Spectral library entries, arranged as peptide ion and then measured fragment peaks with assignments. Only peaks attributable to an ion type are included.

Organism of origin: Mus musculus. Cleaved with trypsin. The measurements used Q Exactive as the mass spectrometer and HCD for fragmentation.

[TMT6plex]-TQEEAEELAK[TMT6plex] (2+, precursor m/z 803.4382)
• 101.071   140 [imm(Q)]
• 102.055   90 [imm(E)]
• 230.170   1000 [intact tag]
• 303.222   71 [a1]
• 331.217   152 [b1]
• 376.275   458 [y1]
• 447.312   161 [y2]
• 459.275   91 [b2]
• 560.323   60 [a3]
• 560.395   112 [y3]
• 588.319   123 [b3]
• 689.438   88 [y4]
• 717.360   172 [b4]
• 788.396   82 [b5]
• 794.429   89 [p-18^2]
• 818.480   60 [y5]
• 889.519   92 [y6]
• 917.435   139 [b6]
• 1018.560   64 [y7]
• 1046.483   220 [b7]
• 1147.599   56 [y8]
• 1159.568   138 [b8]
• 1230.597   90 [b9]
Estimated confidence: 0.99

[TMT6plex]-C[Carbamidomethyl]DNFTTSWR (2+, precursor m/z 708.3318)
• 112.087   116 [imm(R-17)]
• 120.081   364 [imm(F)]
• 157.108   44 [y1-18]
• 158.092   252 [y1-17]
• 159.091   729 [imm(W)]
• 175.119   920 [y1]
• 230.170   1000 [intact tag]
• 246.123   139 [int. SW-28]
• 274.118   176 [int. SW]
• 344.171   230 [y2-17]
• 361.198   135 [y2]
• 362.205   192 [a1]
• 390.200   194 [b1]
• 431.203   77 [y3-17]
• 448.229   96 [y3]
• 505.227   468 [b2]
• 549.278   78 [y4]
• 619.269   425 [b3]
• 650.323   95 [y5]
• 699.326   121 [p-18^2]
• 699.819   68 [p-17^2]
• 738.343   188 [a4]
• 766.337   308 [b4]
• 797.391   93 [y6]
• 839.390   65 [a5]
• 849.372   98 [b5-18]
• 867.386   221 [b5]
• 893.426   43 [y7-18]
• 894.408   62 [y7-17]
• 911.435   561 [y7]
• 940.436   55 [a6]
• 950.422   108 [b6-18]
• 968.431   110 [b6]
• 1026.462   149 [y8]
• 1037.454   155 [b7-18]
• 1055.465   138 [b7]
Estimated confidence: 0.99

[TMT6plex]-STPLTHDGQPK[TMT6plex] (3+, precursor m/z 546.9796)
• 101.071   56 [imm(Q)]
• 110.071   1000 [imm(H)]
• 173.055   19 [int. DG]
• 211.119   32 [int. TH-28]
• 230.170   337 [intact tag]
• 239.113   57 [int. TH]
• 253.093   124 [int. HD]
• 310.114   22 [int. HDG]
• 317.202   68 [b1]
• 354.140   28 [int. THD]
• 376.275   237 [y1]
• 390.256   32 [a2]
• 400.239   23 [b2-18]
• 418.250   226 [b2]
• 424.744   20 [b6-18^2]
• 433.749   30 [b6^2]
• 438.173   23 [int. HDGQ]
• 455.747   30 [y6^2]
• 473.328   645 [y2]
• 491.263   148 [b7^2]
• 497.268   20 [y7-18^2]
• 497.765   21 [y7-17^2]
• 519.773   44 [b8^2]
• 583.804   22 [b9^2]
• 584.359   39 [y3-17]
• 600.391   92 [a4]
• 628.386   217 [b4]
• 641.381   31 [y4-17]
• 658.408   117 [y4]
• 701.438   56 [a5]
• 711.422   107 [b5-18]
• 729.433   253 [b5]
• 756.407   19 [y5-17]
• 773.434   112 [y5]
Estimated confidence: 0.99